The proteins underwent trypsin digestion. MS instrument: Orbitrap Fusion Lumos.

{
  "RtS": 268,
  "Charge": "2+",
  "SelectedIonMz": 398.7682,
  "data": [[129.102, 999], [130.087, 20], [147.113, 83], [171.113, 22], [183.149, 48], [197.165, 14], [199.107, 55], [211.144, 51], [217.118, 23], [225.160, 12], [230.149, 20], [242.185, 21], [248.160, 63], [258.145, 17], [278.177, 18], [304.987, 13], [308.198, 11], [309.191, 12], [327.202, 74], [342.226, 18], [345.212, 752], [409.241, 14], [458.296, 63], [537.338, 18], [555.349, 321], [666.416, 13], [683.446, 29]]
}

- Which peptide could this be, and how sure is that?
  IKPLPTK [very likely, 85%]; LKPIPTK [long shot, 10%]
The I/L forms fit the peaks equally well.

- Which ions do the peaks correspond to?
  y1-18 = 129.102, y1-17 = 130.087, y1 = 147.113, PT-28 internal = 171.113, PL-28 internal = 183.149, PT internal = 199.107, PL internal = 211.144, b2-17 = 225.160, y2-18 = 230.149, b2 = 242.185, y2 = 248.160, y5(2+) = 278.177, PLP internal = 308.198, y3-18 = 327.202, y6(2+) = 342.226, y3 = 345.212, PLPT internal = 409.241, y4 = 458.296, y5-18 = 537.338, y5 = 555.349, y6-17 = 666.416, y6 = 683.446